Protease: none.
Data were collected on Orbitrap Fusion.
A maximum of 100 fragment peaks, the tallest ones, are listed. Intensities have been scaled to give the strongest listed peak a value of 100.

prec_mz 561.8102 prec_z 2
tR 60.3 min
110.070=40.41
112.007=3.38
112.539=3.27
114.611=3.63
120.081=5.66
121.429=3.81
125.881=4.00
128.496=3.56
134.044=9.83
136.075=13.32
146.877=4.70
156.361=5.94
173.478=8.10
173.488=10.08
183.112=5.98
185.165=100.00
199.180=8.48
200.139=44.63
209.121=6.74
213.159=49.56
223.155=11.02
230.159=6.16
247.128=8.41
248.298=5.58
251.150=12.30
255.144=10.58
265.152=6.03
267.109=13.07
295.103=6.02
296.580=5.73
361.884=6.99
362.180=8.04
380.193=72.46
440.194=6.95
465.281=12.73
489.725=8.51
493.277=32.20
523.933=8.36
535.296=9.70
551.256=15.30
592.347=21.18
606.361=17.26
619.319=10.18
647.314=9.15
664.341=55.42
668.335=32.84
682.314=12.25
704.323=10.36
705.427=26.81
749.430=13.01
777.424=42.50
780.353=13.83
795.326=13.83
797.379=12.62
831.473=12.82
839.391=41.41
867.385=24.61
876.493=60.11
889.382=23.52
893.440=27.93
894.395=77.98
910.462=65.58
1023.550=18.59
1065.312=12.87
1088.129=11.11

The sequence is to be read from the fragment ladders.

For precursor m/z 561.8102 and charge 2+: neutral mass 1121.606 Da.

y series, C-terminal residue first, counted from water plus a proton (19.018):
y1 134.044: +115.026 = D
y2 247.128: +113.084 = L/I
y 668.335: +421.207 = a gap, left open
y 797.379: +129.044 = E
y 910.462: +113.083 = L/I
y 1023.550: +113.088 = L/I
Between the last y ion and the whole peptide (MH+): 99.06 = V

The b series is read from the N-terminus and starts from a proton (1.007):
b2 213.159: +212.152 = a gap, perhaps L/I + V
b 592.347: +379.188 = a gap, left open
b 705.427: +113.080 = L/I
b 876.493: +171.066 = a gap, perhaps G + N
Whole peptide (MH+, less water) minus the last b ion: 228.11 = a gap, perhaps D + L/I, or E + V, or M + P

From b 592.347, y 668.335 and the neutral mass: 137.06 = H

Putting the steps together: VLLEHL[gap 171.066]LD. This is not a full sequence. L = Leu or Ile.

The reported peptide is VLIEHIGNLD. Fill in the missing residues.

171.066: GN, 171.064 by calculation
Calculated mass 1121.608 Da; observed 1121.606 Da.

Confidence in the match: firm
Identified fragments: Imm-H = 110.070, y1 = 134.044, a2 = 185.165, b2 = 213.159, y2 = 247.128, IEH-H2O internal = 362.180, IEH internal = 380.193, LIEH internal = 493.277, b5 = 592.347, y6 = 668.335, b6 = 705.427, y7-NH3 = 780.353, y7 = 797.379, b8 = 876.493, y8-NH3 = 893.440, y8 = 910.462, y9 = 1023.550